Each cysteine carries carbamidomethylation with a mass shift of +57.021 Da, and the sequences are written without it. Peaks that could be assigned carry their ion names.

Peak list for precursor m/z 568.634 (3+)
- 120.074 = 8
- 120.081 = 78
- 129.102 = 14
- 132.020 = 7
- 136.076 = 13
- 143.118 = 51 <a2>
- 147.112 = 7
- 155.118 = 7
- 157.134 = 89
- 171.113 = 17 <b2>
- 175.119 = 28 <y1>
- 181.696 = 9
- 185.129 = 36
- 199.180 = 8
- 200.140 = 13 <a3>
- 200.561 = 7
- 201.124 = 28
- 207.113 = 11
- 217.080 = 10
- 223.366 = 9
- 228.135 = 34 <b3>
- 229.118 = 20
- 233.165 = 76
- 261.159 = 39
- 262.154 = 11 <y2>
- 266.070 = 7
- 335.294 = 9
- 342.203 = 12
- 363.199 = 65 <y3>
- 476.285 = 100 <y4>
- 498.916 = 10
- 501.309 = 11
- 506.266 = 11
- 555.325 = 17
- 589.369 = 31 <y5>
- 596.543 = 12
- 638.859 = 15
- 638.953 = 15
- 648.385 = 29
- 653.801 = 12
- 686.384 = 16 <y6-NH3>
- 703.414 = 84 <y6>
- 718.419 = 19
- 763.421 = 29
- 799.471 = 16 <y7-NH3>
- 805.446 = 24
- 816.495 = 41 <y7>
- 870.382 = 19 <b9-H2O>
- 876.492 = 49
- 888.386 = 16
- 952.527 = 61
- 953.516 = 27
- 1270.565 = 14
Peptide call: GLGTDEDSILNLLTSR
Match probability: 0.99
Elemental formula: C71H122N20O28
Calculated monoisotopic mass: 1702.8737 Da
Bonds covered: 9 of 15
Protein match: Annexin A5 (Anxa5, P48036)
Protein's organism: Mus musculus
Stretches of unproven order: G1-L2, T4-I9

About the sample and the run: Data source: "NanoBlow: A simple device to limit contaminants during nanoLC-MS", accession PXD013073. The sample was sourced from Mus musculus. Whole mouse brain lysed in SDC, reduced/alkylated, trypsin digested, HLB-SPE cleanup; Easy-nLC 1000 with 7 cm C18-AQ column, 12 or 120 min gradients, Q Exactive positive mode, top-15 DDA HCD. The sample: material: brain tryptic digest; dose: 100 ng peptide injected. The protein sample was treated with trypsin for digestion. Which instrument and fragmentation? Q Exactive and HCD.